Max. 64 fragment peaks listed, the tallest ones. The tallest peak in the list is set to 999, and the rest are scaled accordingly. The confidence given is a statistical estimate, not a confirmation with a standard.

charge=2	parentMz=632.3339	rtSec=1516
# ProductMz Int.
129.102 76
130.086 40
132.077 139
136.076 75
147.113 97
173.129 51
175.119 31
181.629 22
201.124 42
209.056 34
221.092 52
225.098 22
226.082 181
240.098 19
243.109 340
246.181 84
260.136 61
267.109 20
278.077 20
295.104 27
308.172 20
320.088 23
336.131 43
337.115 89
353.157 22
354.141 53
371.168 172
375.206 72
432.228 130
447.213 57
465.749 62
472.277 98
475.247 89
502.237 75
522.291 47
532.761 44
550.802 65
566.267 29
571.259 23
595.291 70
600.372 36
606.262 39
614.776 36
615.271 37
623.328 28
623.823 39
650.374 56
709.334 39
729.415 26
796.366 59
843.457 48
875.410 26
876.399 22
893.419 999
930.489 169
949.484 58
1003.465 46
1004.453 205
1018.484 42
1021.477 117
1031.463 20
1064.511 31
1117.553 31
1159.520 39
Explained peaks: 147.113 (y1) | 246.181 (y2) | 472.277 (y4) | 600.372 (y5) | 729.415 (y6) | 843.457 (y7) | 930.489 (y8) | 465.749 (y8^2) | 522.291 (y9^2) | 550.802 (y10^2) | 221.092 (b2) | 1018.484 (b9) | 1117.553 (b10) | 129.102 (y1-18) | 130.086 (y1-17) | 623.328 (prec-18^2) | 623.823 (prec-17^2) | 136.076 (Imm-Y)
First choice: YGISNEKPEVK
P(correct): 0.99
Other candidates: none
Monoisotopic mass: 1262.6507 Da
Mass error: +2.0 ppm
Bonds covered: 9 of 10
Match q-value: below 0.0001
Stretches of unproven order: P8-E9

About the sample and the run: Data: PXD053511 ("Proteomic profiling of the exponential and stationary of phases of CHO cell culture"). Sample source (organism): Cricetulus griseus. The proteins underwent trypsin digestion. Instrument: Orbitrap Eclipse (fragmentation by HCD).